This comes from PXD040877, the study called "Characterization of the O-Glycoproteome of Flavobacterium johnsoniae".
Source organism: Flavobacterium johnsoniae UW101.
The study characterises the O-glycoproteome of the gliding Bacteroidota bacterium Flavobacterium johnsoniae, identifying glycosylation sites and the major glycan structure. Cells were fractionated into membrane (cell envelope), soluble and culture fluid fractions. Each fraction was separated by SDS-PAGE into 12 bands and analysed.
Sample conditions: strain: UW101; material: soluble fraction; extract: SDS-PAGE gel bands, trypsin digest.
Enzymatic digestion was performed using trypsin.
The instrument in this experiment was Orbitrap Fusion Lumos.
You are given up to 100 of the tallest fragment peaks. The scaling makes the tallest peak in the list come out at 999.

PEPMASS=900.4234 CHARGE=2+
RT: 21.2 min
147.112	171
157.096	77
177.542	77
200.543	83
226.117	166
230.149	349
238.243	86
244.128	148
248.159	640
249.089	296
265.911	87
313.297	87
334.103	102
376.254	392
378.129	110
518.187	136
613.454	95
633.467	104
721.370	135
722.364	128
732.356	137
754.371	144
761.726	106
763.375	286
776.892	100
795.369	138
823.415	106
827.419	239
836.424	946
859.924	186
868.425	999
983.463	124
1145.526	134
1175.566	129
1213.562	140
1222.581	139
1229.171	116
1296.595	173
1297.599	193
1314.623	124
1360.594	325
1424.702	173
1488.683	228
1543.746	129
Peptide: M[+15.9949]TEGM[+15.9949]IIRDETDKTK
Conf.: high
Mods: oxidation on M1 and oxidation on M5
Monoisotopic mass: 1798.8441 Da
Mass error: -6.6 ppm
Share of listed intensity explained: 43%
Source protein: Antitoxin component YwqK of the YwqJK toxin-antitoxin module (Fjoh_0761, A5FLX0)
Position in protein: 182-196
Annotated peaks: 147.112: y1, 230.149: y2-H2O, 248.159: y2, 249.089: b2, 334.103: internal EGM[+15.9949], 376.254: y3, 378.129: b3, 518.187: b5-CH4SO, 721.370: y6, 868.425: p-CH4SO^2, 1360.594: b12-CH4SO, 1488.683: b13-CH4SO